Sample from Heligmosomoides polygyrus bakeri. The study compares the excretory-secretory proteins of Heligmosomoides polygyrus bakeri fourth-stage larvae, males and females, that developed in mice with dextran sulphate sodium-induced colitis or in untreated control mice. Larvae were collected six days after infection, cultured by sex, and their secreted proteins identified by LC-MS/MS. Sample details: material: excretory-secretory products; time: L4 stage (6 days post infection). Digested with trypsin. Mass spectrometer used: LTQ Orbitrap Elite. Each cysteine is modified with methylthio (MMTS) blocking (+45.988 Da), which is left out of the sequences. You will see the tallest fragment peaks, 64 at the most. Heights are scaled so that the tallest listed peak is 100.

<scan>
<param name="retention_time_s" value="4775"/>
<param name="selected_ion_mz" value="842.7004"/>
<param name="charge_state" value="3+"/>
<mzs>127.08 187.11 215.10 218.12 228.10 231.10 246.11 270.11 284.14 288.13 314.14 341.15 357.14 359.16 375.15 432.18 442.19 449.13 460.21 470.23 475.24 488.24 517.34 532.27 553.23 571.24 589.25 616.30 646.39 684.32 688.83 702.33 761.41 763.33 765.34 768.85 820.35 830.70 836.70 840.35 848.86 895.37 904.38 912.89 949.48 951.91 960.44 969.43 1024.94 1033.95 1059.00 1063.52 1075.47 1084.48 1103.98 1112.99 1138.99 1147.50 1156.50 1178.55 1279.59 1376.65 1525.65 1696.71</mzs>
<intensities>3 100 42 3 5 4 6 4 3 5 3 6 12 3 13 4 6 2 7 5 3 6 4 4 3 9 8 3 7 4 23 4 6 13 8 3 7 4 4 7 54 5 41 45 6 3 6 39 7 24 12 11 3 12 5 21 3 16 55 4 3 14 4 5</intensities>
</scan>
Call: DVSGTEIQGNCPTDNGMDETIRK (confident, 99%)
Modifications: only the fixed ones
Calculated mass: 2525.0832 Da
Error: -1.5 ppm
Bond coverage: 16 of 22
Precursor neutral mass: 2525.079 Da
Order not fixed by the main ion series: D1-V2, G16-D18, T20-K23
Ion assignments:
- y4, 517.34
- y5, 646.39
- y8, 949.48
- y8²⁺, 475.24
- y9, 1063.52
- y9²⁺, 532.27
- y10, 1178.55
- y11, 1279.59
- y12, 1376.65
- y12²⁺, 688.83
- y13, 1525.65
- y13²⁺, 763.33
- y14²⁺, 820.35
- y15, 1696.71
- y15²⁺, 848.86
- y16²⁺, 912.89
- y17²⁺, 969.43
- y18²⁺, 1033.95
- y19²⁺, 1084.48
- y20²⁺, 1112.99
- y21²⁺, 1156.50
- b2, 215.10
- b4, 359.16
- b6, 589.25
- b7, 702.33
- y15-NH3²⁺, 840.35
- y16-NH3²⁺, 904.38
- y18-H2O²⁺, 1024.94
- y19-H2O²⁺, 1075.47
- y20-H2O²⁺, 1103.98
- y21-H2O²⁺, 1147.50
- b4-H2O, 341.15
- b5-H2O, 442.19
- b6-H2O, 571.24
- b7-H2O, 684.32
- a2, 187.11
- precursor-H2O³⁺, 836.70
- internal SGT-H2O, 228.10
- internal TE, 231.10
- internal SGT, 246.11
- internal SGTE, 375.15
- internal QGNC, 449.13